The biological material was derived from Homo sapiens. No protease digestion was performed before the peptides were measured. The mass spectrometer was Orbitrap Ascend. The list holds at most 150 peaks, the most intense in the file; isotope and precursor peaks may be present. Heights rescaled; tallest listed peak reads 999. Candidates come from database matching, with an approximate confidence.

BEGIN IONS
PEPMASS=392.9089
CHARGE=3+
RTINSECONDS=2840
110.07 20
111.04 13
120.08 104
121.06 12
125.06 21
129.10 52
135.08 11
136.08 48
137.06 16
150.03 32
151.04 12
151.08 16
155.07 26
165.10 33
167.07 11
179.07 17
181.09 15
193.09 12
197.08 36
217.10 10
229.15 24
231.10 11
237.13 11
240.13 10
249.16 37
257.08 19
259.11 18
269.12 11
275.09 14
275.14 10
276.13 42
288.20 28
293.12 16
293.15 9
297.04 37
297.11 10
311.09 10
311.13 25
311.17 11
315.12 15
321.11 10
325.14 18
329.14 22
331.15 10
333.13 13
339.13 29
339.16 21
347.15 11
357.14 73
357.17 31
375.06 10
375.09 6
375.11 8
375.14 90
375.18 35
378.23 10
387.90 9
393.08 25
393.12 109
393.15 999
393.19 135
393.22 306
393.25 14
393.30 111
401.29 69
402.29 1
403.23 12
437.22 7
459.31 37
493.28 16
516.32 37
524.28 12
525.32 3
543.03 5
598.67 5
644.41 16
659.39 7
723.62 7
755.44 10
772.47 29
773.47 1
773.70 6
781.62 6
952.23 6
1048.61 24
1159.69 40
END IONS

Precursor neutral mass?
1175.705 Da. Working: subtract the proton mass 1.00728 from the m/z, then multiply by 3.

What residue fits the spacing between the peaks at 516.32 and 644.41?
The gap amounts to 128.09; the matching residue is lysine (K) at residue mass 128.09.

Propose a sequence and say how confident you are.
KYIQKDLRL [99%]

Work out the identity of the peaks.
y2 288.20; y3 401.29; y4 516.32; y5 644.41; y6 772.47; y8 1048.61; y6-NH3 755.44; y6-NH3^2 378.23; b2-NH3 275.14; immonium Y 136.08; y3 iso1 402.29; y6 iso1 773.47

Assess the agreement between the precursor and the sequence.
Error in ppm: +1.9 (calculated m/z 392.9082).

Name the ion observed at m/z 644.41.
m/z 644.41 is assigned as y5, that is, the last 5 residues (KDLRL), charge 1+.

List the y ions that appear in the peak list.
y2, y3, y4, y5, y6 and y8.